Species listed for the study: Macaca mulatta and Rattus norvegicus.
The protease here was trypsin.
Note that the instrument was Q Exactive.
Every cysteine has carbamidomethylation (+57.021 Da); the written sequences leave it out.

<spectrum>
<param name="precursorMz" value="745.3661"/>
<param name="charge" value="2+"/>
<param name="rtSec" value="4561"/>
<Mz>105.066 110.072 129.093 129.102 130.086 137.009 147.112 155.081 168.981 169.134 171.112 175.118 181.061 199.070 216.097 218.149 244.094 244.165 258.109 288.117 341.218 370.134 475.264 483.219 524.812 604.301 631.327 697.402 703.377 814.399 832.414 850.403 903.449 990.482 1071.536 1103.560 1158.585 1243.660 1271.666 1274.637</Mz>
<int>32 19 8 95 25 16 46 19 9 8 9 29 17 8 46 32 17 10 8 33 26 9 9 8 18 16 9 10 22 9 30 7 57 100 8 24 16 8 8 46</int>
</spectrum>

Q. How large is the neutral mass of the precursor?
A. Take the m/z, subtract 1.00728, multiply what remains by 2, and you get 1488.718 Da.

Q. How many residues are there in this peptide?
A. Residues: 14.

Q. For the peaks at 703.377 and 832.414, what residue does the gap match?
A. The interval measures 129.037 and matches glutamate (E), residue mass 129.043.

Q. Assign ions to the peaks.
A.
990.482 y9
903.449 y8
1274.637 y12
216.097 b2
288.117 internal SAE
832.414 y7
175.118 y1
1103.560 y10
703.377 y6
604.301 y5
475.264 y4
370.134 b4-NH3
814.399 y7-H2O
483.219 b5-NH3
199.070 b2-NH3
258.109 internal EQ

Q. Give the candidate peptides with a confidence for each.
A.
  SQGNLSAEVEQATR (confidence 0.99)

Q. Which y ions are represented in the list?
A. y1, y4, y5, y6, y7, y8, y9, y10 and y12.

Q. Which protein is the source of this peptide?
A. V-type proton ATPase subunit G 2 (ATP6V1G2, Q5TM18, Macaca mulatta), residues 65 to 78; the same sequence is also encoded elsewhere (other genes: 2).

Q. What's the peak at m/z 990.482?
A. The ion observed at m/z 990.482 is y9. It represents the last 9 residues (SAEVEQATR), charge 1+.

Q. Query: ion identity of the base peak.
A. m/z 990.482 is identified as y9, representing the last 9 residues (SAEVEQATR), charge 1+.